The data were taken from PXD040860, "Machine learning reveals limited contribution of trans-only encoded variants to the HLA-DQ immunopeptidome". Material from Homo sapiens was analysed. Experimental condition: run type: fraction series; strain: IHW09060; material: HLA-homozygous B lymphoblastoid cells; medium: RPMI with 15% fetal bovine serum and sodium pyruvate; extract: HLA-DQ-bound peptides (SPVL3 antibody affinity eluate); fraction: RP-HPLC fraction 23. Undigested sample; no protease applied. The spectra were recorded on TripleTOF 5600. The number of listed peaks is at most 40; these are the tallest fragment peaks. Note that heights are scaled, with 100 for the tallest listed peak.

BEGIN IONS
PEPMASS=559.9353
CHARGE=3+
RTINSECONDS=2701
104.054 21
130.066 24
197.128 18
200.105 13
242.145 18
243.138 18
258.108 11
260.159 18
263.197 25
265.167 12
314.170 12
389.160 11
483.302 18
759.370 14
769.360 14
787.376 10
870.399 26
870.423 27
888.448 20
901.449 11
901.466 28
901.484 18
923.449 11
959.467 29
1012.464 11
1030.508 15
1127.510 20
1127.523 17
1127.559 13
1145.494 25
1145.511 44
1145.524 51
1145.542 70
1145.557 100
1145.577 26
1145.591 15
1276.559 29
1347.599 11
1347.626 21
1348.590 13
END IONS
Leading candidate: EDLRSWTAADMAAQI [99%]
Molecular formula: C71H112N20O25S
Intensity explained: 38%
Neutral mass: 1676.784 Da
Order taken from the database: E1-W6, Q14-I15
Interpreted peaks: imm(M) 104.054, y2-NH3 243.138, AAD internal 258.108, y2 260.159, y3-NH3 314.170, a6 759.370, b6-H2O 769.360, b6 787.376, b7-H2O 870.399, b7 888.448, b8 959.467, b9-H2O 1012.464, b9 1030.508, b10-H2O 1127.510, b10 1145.524, b11 1276.559, b12 1347.599, b12 M+1 1348.590